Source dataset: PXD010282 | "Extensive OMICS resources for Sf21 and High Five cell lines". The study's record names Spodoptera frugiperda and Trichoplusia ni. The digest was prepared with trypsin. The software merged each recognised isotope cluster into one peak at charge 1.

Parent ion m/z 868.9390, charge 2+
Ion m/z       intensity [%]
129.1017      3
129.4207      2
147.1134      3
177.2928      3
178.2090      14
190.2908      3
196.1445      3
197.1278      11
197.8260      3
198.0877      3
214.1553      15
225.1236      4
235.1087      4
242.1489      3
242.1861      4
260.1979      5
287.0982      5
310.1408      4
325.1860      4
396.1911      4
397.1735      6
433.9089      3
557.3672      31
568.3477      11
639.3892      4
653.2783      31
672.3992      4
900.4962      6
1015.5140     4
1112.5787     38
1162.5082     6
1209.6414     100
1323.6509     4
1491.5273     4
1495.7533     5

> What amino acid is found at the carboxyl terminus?
Lysine, symbol K.

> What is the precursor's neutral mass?
Subtract 1.00728 from the m/z and multiply the result by 2: 1735.863 Da.

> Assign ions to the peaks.
y1 at 147.1134 | y2 at 260.1979 | y5 at 557.3672 | y6 at 672.3992 | y8 at 900.4962 | y9 at 1015.5140 | y10 at 1112.5787 | y11 at 1209.6414 | y14 at 1495.7533 | b2 at 242.1489 | y1-H2O at 129.1017 | y2-H2O at 242.1861 | b2-NH3 at 225.1236 | b4-H2O at 396.1911 | b4-NH3 at 397.1735 | b11-H2O at 1162.5082 | a2 at 214.1553 | internal GDN at 287.0982 | internal PPD at 310.1408 | internal PPDLDD at 653.2783

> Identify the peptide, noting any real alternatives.
QLGDNPPDLDDPTVLK (0.99)

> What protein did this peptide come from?
Phosphoribosylformylglycinamidine synthase (LOC113502690, A0A7E5WHE2, Trichoplusia ni), residues 925 to 940 (shared; other genes: 1).

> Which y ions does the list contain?
y1, y2, y5, y6, y8, y9, y10, y11 and y14.